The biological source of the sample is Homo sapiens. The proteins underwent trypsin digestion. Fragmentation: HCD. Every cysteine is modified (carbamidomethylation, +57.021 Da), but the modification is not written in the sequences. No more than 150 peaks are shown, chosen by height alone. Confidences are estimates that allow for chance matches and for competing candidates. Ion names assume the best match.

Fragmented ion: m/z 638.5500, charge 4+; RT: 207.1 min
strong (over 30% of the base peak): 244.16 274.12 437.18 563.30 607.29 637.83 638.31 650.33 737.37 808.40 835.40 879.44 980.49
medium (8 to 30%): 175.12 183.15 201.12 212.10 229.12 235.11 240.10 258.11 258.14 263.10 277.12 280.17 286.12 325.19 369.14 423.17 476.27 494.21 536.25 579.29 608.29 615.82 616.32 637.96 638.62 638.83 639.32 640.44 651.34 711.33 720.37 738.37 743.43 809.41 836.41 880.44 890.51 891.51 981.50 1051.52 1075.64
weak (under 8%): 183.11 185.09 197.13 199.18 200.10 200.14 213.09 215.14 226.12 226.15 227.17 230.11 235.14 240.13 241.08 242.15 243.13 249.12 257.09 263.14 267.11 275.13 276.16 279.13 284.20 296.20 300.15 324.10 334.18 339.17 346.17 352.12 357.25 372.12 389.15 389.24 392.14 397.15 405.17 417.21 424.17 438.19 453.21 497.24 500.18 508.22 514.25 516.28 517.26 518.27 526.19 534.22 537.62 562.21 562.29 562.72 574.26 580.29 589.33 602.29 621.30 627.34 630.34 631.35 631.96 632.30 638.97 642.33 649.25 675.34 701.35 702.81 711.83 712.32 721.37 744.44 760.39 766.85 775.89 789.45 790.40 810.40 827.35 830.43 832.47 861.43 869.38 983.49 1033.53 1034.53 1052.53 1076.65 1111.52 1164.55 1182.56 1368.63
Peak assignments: y7 = 737.37 | y8 = 808.40 | b2 = 274.12 | b5 = 607.29 | y6 = 650.33 | y9 = 879.44 | b3 = 437.18 | y5 = 563.30 | b7 = 835.40 | y10 = 980.49 | y8 13C = 809.41 | y7 13C = 738.37 | int(EQ) = 258.11 | b6 = 720.37 | int(DF-CO) = 235.11 | int(EQ-H2O) = 240.10 | int(SL) = 201.12 | b4 = 536.25 | y11 = 1051.52 | int(CYV) = 423.17 | int(FE) = 277.12 | a5 = 579.29 | int(CYVA) = 494.21 | y9 13C = 880.44 | y6 13C = 651.34 | b5 13C = 608.29 | y2-H2O = 258.14 | y14-H2O++ = 711.33 | b7 13C = 836.41 | y10 13C = 981.50 | int(DF) = 263.10 | y4 = 476.27 | int(AAS-H2O) = 212.10 | int(LD) = 229.12 | y8-H2O = 790.40 | int(LE) = 243.13 | int(CY) = 324.10 | int(VAL) = 284.20 | int(FE-CO) = 249.12 | y12 = 1182.56 | int(DFE) = 392.14 | int(YV-CO) = 235.14 | int(SL-H2O) = 183.11 | b3 13C = 438.19 | y11-H2O++ = 517.26 | int(LE-CO) = 215.14 | b2 13C = 275.13 | y2 = 276.16 | y9-H2O = 861.43 | int(YVA) = 334.18 | y3 = 389.24 | int(QEM) = 389.15 | int(FEQE) = 534.22 | y12-H2O = 1164.55 | int(YV) = 263.14 | b9 = 1111.52 | int(FEQ) = 405.17 | a5 13C = 580.29 | int(ALD) = 300.15 | int(AAS) = 230.11 | int(CYV) 13C = 424.17
Leading candidate: LCYVALDFEQEMATAASSSSLEK with an M+1 precursor, 0.90
PTMs: only the fixed ones; Molecular formula: C109H172N26O40S2; Theoretical neutral mass: 2549.1666 Da; Bond coverage: 18 of 22; Residues whose order the peaks leave open: L1-C2, F8-E9, Q10-E11, E22-K23